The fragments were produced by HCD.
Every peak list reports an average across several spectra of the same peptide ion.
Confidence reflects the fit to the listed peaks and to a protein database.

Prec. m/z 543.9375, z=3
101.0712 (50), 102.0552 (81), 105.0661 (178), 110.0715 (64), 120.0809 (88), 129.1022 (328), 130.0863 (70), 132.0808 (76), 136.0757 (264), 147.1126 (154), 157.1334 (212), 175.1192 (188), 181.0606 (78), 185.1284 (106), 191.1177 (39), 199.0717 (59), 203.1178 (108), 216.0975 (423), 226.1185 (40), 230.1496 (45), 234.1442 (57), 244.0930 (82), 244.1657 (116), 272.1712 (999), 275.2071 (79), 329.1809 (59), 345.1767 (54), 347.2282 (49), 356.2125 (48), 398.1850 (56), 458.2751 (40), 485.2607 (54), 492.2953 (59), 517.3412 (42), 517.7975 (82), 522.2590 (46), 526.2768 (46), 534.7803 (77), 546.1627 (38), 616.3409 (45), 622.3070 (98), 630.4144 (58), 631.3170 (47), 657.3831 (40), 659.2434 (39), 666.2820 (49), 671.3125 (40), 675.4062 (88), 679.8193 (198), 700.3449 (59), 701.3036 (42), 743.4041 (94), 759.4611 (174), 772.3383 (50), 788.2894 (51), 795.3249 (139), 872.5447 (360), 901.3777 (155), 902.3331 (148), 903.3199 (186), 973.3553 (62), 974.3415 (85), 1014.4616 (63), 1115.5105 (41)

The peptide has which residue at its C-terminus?
R = arginine.

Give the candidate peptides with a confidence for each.
DWRNEAELTKDPR
Match confidence: 99%

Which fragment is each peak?
y2: 272.1712
b11²⁺: 679.8193
y1: 175.1192
b7: 901.3777
b10²⁺: 622.3070
imm E: 102.0552
b8: 1014.4616
int TKD: 345.1767
b6: 772.3383
y6-H2O²⁺: 356.2125
y5: 616.3409
b5: 701.3036
b9: 1115.5105
b11-NH3²⁺: 671.3125

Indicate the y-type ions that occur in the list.
y1, y2 and y5.